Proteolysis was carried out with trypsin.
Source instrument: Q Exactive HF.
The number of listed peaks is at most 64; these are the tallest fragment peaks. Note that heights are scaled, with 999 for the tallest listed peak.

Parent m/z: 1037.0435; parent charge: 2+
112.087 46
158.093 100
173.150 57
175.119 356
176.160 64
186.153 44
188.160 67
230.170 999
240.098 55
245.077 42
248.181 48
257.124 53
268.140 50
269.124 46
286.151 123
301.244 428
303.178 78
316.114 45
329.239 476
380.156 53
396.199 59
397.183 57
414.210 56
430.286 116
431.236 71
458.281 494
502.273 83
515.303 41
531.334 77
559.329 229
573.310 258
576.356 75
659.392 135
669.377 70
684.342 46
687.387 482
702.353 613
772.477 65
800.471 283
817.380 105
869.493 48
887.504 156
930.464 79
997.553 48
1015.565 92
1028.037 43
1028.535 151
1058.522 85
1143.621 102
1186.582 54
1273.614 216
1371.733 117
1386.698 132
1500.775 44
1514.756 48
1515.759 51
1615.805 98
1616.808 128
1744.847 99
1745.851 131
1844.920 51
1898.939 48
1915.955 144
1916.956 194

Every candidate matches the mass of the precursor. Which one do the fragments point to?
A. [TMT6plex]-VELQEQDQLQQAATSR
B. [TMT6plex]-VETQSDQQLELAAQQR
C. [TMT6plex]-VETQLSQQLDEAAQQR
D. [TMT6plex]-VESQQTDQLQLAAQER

C; [TMT6plex]-VETQLSQQLDEAAQQR. b and y ions that find a matching peak: 6 for A, 15 for B, 25 for C and 8 for D.

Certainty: 99%
Peaks accounted for: 175.12 -> y1 +R, 303.18 -> y2 +Q, 431.24 -> y3 +Q, 502.27 -> y4 +A, 573.31 -> y5 +A, 702.35 -> y6 +E, 817.38 -> y7 +D, 930.46 -> y8 +L, 1058.52 -> y9 +Q, 1186.58 -> y10 +Q, 1273.61 -> y11 +S, 1386.70 -> y12 +L, 1514.76 -> y13 +Q, 1615.81 -> y14 +T, 1744.85 -> y15 +E, 329.24 -> b1 +[TMT6plex]-V, 458.28 -> b2 +E, 559.33 -> b3 +T, 687.39 -> b4 +Q, 800.47 -> b5 +L, 887.50 -> b6 +S, 1015.57 -> b7 +Q, 1143.62 -> b8 +Q, 1371.73 -> b10 +LD, 1500.78 -> b11 +E, 158.09 -> y1-NH3, 286.15 -> y2-NH3, 414.21 -> y3-NH3, 684.34 -> y6-H2O, 669.38 -> b4-H2O, 869.49 -> b6-H2O, 997.55 -> b7-H2O, 301.24 -> a1, 430.29 -> a2, 531.33 -> a3, 659.39 -> a4, 772.48 -> a5, 1028.04 -> precursor-H2O 2+, 1028.54 -> precursor-NH3 2+, 245.08 -> internal DE, 257.12 -> internal QQ, 316.11 -> internal DEA, 112.09 -> imm. R-NH3, 230.17 -> tag ion, 1515.76 -> y13 M+1, 1616.81 -> y14 M+1, 1745.85 -> y15 M+1